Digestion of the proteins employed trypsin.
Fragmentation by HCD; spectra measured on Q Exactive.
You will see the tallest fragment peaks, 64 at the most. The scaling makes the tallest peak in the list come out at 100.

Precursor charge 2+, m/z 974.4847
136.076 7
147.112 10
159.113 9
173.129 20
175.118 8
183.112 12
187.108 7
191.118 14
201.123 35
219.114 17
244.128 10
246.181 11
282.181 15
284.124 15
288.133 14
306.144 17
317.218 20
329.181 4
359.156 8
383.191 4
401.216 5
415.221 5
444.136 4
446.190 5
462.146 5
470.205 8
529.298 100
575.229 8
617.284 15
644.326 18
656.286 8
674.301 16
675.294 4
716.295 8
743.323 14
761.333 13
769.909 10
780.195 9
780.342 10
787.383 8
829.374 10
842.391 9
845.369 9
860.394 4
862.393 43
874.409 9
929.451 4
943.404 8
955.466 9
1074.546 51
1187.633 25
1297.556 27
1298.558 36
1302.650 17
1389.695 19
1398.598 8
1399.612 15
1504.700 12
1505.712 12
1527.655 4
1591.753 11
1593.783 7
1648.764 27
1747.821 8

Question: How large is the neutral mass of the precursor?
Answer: Neutral mass = 2 × (m/z − 1.00728) = 1946.955 Da.

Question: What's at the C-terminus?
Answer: Residue: lysine (K).

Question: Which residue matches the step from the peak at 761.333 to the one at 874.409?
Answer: With a residue mass of 113.084, leucine or isoleucine (L/I) matches the gap of 113.076.

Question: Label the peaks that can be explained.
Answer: 147.11 = y(1); 246.18 = y(2); 317.22 = y(3); 529.30 = y(5); 644.33 = y(6); 862.39 = y(7); 1074.55 = y(9); 1187.63 = y(10); 1302.65 = y(11); 1389.70 = y(12); 1504.70 = y(13); 1591.75 = y(14); 1648.76 = y(15); 1747.82 = y(16); 201.12 = b(2); 761.33 = b(8); 874.41 = b(9); 415.22 = y(4)-NH3; 845.37 = y(7)-NH3; 787.38 = y(14)-H2O²⁺; 183.11 = b(2)-H2O; 282.18 = b(3)-H2O; 743.32 = b(8)-H2O; 955.47 = b(10)-H2O; 173.13 = a(2); 159.11 = int(SV-CO); 187.11 = int(SV); 244.13 = int(SVG); 284.12 = int(PDA); 359.16 = int(VGSD); 383.19 = int(PDAV); 1505.71 = y(13) M+1

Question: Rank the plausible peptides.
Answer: ISVGSDSDLVIW(diox)DPDAVK
Match confidence: 90%

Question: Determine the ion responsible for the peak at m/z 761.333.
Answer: The signal at m/z 761.333 corresponds to b(8), namely the first 8 residues (ISVGSDSD), charge 1+.

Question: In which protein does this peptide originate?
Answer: Dihydropyrimidinase-related protein 3 (DPYSL3, Q14195, Homo sapiens), residues 401 to 418.

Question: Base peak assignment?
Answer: The m/z 529.298 peak is y(5), meaning the last 5 residues (PDAVK), charge 1+.